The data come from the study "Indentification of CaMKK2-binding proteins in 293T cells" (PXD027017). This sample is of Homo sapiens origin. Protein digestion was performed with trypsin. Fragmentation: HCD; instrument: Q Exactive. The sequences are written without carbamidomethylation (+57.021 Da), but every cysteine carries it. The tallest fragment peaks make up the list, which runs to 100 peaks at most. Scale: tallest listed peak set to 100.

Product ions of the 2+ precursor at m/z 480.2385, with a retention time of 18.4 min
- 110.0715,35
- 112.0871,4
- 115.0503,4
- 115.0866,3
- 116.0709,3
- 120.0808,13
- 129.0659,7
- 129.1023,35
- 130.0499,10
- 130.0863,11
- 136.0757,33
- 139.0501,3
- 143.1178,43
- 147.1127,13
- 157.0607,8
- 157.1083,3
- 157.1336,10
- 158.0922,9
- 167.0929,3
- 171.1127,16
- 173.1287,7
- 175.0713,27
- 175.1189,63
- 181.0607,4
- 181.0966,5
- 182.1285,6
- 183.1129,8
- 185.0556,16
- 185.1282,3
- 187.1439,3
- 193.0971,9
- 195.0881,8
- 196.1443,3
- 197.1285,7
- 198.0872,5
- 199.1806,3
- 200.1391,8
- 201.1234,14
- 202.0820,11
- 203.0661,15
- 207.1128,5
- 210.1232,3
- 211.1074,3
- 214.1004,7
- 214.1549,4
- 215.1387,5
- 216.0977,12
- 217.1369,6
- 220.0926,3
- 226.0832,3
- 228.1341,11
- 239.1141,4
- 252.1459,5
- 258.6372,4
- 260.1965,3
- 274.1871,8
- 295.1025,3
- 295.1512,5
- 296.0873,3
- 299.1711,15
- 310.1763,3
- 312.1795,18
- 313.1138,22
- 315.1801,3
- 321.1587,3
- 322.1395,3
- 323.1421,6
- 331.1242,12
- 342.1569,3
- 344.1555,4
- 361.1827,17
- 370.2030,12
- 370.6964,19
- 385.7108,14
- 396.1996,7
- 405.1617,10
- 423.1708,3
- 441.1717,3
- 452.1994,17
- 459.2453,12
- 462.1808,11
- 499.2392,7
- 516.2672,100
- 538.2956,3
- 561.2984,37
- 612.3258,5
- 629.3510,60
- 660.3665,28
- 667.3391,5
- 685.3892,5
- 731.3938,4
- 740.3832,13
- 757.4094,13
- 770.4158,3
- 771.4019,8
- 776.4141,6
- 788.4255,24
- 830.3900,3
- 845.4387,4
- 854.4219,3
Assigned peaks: 110.07: Imm-H | 112.09: Imm-R-17 | 120.08: Imm-F | 143.12: internal LG-28 | 157.11: y1-18 | 158.09: y1-17 | 171.11: internal LG | 175.07: a2 | 175.12: y1 | 185.06: b2-18 | 198.09: internal SQ-18 | 203.07: b2 | 216.10: internal SQ | 258.64: y4^2 | 295.15: y2-17 | 299.17: internal QLG | 312.18: y2 | 313.11: b3-18 | 315.18: y5^2 | 331.12: b3 | 342.16: internal GFH | 370.70: y6-17^2 | 459.25: y3 | 499.24: y4-17 | 516.27: y4 | 612.33: y5-17 | 629.35: y5 | 740.38: y6-17 | 757.41: y6
Peptide matches:
1) DSQLGFHR (high)
PTMs: none
Formula: C41H62N14O13
Precursor mass error: +0.4 ppm
Matched intensity: 50%
Cleavages seen: 6 of 7
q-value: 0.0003
Protein's organism: Homo sapiens
Precursor neutral mass: 958.462 Da
Order taken from the database: D1-S2